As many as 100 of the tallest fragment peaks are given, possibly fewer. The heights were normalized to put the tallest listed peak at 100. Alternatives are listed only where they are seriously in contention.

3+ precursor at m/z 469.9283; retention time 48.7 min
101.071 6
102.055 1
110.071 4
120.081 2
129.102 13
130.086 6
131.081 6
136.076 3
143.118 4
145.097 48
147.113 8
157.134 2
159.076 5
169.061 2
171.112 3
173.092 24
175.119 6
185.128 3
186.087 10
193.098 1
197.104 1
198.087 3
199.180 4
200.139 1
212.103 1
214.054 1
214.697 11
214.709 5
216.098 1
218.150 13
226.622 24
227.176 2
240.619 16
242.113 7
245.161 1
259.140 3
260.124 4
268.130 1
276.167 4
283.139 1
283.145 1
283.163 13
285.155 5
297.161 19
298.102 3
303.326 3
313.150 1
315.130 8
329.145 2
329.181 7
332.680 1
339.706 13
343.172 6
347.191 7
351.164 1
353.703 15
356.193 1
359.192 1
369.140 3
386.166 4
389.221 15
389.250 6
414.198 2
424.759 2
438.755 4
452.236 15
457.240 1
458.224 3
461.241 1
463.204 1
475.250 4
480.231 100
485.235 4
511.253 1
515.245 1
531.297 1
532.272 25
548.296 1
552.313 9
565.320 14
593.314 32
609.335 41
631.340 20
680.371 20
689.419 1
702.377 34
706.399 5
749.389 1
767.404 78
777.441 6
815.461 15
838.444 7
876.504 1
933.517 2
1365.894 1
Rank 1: GREHILAVGQEAK
Est. probability: 0.99
Share of listed intensity explained: 55%
Bonds covered: 10 of 12
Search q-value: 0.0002
Measured neutral mass: 1406.763 Da
Order not shown by the fragments: G1-E3
Interpreted peaks:
101.07  imm(Q)
102.06  imm(E)
110.07  imm(H)
129.10  y1-H2O+
130.09  y1-NH3+
143.12  internal-AV-CO
147.11  y1+
157.13  internal-LA-CO
171.11  internal-AV
185.13  internal-LA
186.09  internal-GQ
197.10  b2-NH3+
199.18  internal-IL-CO
200.14  y2-H2O+
218.15  y2+
227.18  internal-IL
240.62  b4++
285.16  internal-VGQ
297.16  b5++
315.13  internal-GQE
329.15  internal-QEA
329.18  y3-H2O+
343.17  b3+
347.19  y3+
353.70  b6++
356.19  internal-AVGQ
386.17  internal-GQEA
389.22  b7++
414.20  internal-VGQE
438.76  b8++
452.24  a4+
457.24  y4-H2O+
458.22  y4-NH3+
463.20  b4-NH3+
475.25  y4+
480.23  b4+
515.25  y5-NH3+
531.30  b10++
532.27  y5+
565.32  a5+
593.31  b5+
631.34  y6+
702.38  y7+
706.40  b6+
777.44  b7+
815.46  y8+
876.50  b8+
933.52  b9+
Probable second peptide in the scan: TASAGYLTR, 2+, precursor 470.25. Ions: b2+ 173.09, y1+ 175.12, b3+ 260.12, y2+ 276.17, y3+ 389.25, y4+ 552.31, y5+ 609.34, y6+ 680.37, y7+ 767.40, y8+ 838.44

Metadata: Digestion of the proteins employed trypsin.